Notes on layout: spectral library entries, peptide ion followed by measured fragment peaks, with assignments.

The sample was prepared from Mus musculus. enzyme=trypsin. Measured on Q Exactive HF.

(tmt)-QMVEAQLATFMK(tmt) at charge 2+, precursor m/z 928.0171
120.081 0.066 = F immonium
121.101 0.034
136.076 0.126
137.786 0.035
138.055 0.063
169.133 0.036
171.113 0.041
173.129 0.035
175.119 0.166
176.160 0.050
188.160 0.193
230.170 1.000 = whole tag
272.172 0.289
316.218 0.048
330.234 0.175 = a1
344.213 0.068
358.229 0.322 = b1
376.276 0.209 = y1
390.045 0.038
449.981 0.036
461.275 0.049 = a2
489.269 0.285 = b2
507.317 0.068 = y2
519.155 0.037
588.338 0.166 = b3
630.403 0.040
654.386 0.130 = y3
708.831 0.064
717.381 0.193 = b4
755.431 0.047 = y4
759.462 0.038
786.455 0.050
788.418 0.059 = b5
916.474 0.139 = b6
Confidence: 99%

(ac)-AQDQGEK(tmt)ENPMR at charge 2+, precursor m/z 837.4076
153.102 0.054
158.093 0.244 = y1-NH3
174.070 0.035
175.119 1.000 = y1
175.156 0.042
176.160 0.104
181.061 0.031
183.421 0.032
184.060 0.055
188.160 0.166
190.098 0.033
201.106 0.174 = int PM-CO
212.103 0.038 = int NP
216.098 0.048 = int QD-CO
218.360 0.033
226.082 0.055
227.066 0.148
229.101 0.163 = int PM
230.170 0.888 = whole tag
242.113 0.382 = b2
244.093 0.351 = int QD
255.097 0.138
255.146 0.035
256.128 0.030
261.120 0.038
262.119 0.038
263.147 0.030
273.108 0.065
287.191 0.152
289.133 0.226 = y2-NH3
298.103 0.065
306.159 0.055 = y2
309.089 0.041
313.244 0.082
315.130 0.045 = int QGE
343.179 0.036
354.140 0.038
355.124 0.047
357.141 0.121 = b3
372.280 0.096
374.167 0.047
386.185 0.374 = y3-NH3
402.150 0.045
403.212 0.454 = y3
412.146 0.048
436.231 0.107
483.203 0.038
487.307 0.055 = int EK(tmt)
500.229 0.314 = y4-NH3
502.281 0.230 = y6^2
517.256 0.620 = y4
542.221 0.152 = b5
544.328 0.051 = int GEK(tmt)
568.364 0.032
595.314 0.033 = y8^2
601.351 0.149 = int K(tmt)EN
641.823 0.041
646.295 0.045 = y5
650.337 0.161 = y9-H2O^2
650.829 0.259 = y9-NH3^2
659.344 0.307 = y9^2
673.371 0.052 = int GEK(tmt)E
679.282 0.054
709.290 0.050
716.857 0.055 = y10^2
737.357 0.121
759.421 0.060
772.369 0.047 = y11-NH3^2
773.434 0.038
787.415 0.203
801.433 0.043
822.747 0.035
828.406 0.046 = p-H2O^2
828.895 0.047 = p-NH3^2
845.428 0.037
898.446 0.123
915.473 0.144
1000.526 0.049 = a7
1028.516 0.054 = b7
1088.516 0.036
1129.572 0.047 = a8
1141.536 0.051
1142.529 0.131
1145.527 0.037
1157.561 0.104 = b8
1159.551 0.146
1160.551 0.178
1189.621 0.038 = y8
1271.606 0.146 = b9
1300.653 0.044 = y9-NH3
1498.660 0.062
1499.659 0.233
1501.666 0.040
1515.680 0.244
1516.685 0.514
1519.689 0.159
Confidence: 99%